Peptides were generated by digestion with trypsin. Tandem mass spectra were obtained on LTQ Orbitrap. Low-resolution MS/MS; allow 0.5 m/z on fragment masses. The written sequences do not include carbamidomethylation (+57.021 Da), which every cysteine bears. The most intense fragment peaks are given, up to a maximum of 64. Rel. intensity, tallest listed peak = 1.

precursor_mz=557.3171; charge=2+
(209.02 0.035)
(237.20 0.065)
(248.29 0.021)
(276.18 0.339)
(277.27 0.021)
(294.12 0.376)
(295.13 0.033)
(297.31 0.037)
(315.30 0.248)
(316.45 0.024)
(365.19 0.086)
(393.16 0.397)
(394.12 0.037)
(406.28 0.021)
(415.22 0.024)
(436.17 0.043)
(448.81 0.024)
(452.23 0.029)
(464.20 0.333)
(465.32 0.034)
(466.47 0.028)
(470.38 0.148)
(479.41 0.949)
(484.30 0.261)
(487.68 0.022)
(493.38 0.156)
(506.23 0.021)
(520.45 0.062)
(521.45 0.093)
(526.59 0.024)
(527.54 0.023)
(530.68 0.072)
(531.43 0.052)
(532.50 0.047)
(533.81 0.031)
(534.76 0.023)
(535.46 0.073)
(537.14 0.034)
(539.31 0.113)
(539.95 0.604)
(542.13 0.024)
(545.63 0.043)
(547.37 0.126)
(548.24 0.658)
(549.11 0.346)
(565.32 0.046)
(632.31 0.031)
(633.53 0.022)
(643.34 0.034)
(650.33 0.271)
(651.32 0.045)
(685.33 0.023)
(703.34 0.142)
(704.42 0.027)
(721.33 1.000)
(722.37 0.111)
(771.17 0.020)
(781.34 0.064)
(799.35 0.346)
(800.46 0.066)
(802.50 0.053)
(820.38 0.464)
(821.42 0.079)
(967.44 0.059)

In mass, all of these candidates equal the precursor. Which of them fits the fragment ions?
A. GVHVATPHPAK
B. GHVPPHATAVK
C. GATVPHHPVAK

GVHVATPHPAK, candidate A. Count of matched b and y ions: 15 for A, 4 for B and 6 for C.

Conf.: 99%
Peak annotations: 276.18 -> b3-H2O, 294.12 -> b3, 315.30 -> y3, 365.19 -> a4, 393.16 -> b4, 394.12 -> b4 isotope, 436.17 -> a5, 452.23 -> y4, 464.20 -> b5, 465.32 -> b5 isotope, 470.38 -> y9-H2O 2+, 479.41 -> y9 2+, 484.30 -> b10 2+, 547.37 -> b6-H2O, 548.24 -> precursor-H2O 2+, 565.32 -> b6, 632.31 -> y6-H2O, 650.33 -> y6, 651.32 -> y6 isotope, 703.34 -> y7-H2O, 704.42 -> y7-H2O isotope, 721.33 -> y7, 722.37 -> y7 isotope, 781.34 -> b8-H2O, 799.35 -> b8, 800.46 -> b8 isotope, 802.50 -> y8-H2O, 820.38 -> y8, 821.42 -> y8 isotope, 967.44 -> b10